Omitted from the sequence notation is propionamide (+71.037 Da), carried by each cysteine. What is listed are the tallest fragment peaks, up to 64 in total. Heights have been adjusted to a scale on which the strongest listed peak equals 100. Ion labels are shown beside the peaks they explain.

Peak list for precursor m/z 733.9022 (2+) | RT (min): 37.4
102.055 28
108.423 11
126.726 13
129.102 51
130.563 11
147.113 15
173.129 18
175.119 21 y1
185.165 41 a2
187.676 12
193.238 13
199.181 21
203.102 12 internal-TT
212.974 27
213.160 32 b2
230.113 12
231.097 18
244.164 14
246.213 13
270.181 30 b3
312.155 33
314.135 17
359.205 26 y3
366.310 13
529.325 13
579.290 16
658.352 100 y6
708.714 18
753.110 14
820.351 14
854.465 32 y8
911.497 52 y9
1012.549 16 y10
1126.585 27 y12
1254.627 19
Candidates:
  VLGAGGTGPVPTTPSR	high
Chemical formula: C63H107N19O21 | Calculated monoisotopic mass: 1465.7889 Da | Error: +0.7 ppm | Explained intensity: 47% | Backbone bonds with an ion: 9 of 15 | Species: Bos taurus | Order taken from the database: V1-L2, P9-V10, P11-T13, P14-S15

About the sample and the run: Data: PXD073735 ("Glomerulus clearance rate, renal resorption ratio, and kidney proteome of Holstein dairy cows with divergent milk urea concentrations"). The sample was obtained from Bos taurus. Conditions of this sample: strain: German Holstein; material: kidney cortex and medulla; medium: total mixed ration, 15% crude protein. Digest: trypsin. The mass spectrometer used for acquisition was Q Exactive HF.